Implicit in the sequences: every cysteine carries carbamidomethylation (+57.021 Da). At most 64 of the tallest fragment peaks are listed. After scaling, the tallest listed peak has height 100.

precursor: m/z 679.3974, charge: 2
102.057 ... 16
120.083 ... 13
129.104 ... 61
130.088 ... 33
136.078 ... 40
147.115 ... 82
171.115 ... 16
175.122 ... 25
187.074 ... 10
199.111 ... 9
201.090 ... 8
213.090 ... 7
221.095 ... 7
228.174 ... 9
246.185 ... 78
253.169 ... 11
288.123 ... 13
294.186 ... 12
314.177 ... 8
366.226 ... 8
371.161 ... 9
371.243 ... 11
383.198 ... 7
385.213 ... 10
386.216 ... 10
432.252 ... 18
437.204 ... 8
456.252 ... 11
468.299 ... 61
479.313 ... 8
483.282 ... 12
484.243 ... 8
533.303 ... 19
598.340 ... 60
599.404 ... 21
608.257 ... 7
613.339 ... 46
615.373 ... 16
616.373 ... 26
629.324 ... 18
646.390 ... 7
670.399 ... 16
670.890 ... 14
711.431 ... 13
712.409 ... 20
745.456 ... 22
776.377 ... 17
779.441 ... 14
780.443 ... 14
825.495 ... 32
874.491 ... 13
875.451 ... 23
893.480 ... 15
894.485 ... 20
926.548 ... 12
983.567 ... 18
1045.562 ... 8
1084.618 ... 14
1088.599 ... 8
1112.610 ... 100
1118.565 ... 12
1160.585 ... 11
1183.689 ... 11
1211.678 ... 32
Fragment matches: 1112.61 is b10; 147.12 is y1; 246.19 is y2; 129.10 is y1-18; 613.34 is b5; 130.09 is y1-17; 1211.68 is b11; 825.50 is b7; 745.46 is y7; 712.41 is b6; 533.30 is y5; 983.57 is b9; 432.25 is y4; 102.06 is immonium E; 670.40 is p-18^2; 670.89 is p-17^2; 1084.62 is a10; 288.12 is TGE internal; 926.55 is b8; 483.28 is b9-18^2; 253.17 is b2-17; 1183.69 is a11; 371.24 is a3; 187.07 is GE internal; 228.17 is y2-18; 1088.60 is y10; 314.18 is VDV internal; 646.39 is y6
Assignment: IREVDVLTGEVK
Probability: 0.99
PTMs: none | Chemical formula: C59H104N16O20 | Explained intensity: 56% | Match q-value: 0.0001 | Organism: Carnobacterium divergens | Precursor neutral mass: 1356.780 Da

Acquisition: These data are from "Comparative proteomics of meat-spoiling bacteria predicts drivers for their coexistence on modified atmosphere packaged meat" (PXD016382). Sample details: material: bacterial cells; medium: meat simulation medium; time: exponential growth phase. Peptides were produced with trypsin as the protease. The instrument in this experiment was Q Exactive HF-X; ions were fragmented by HCD.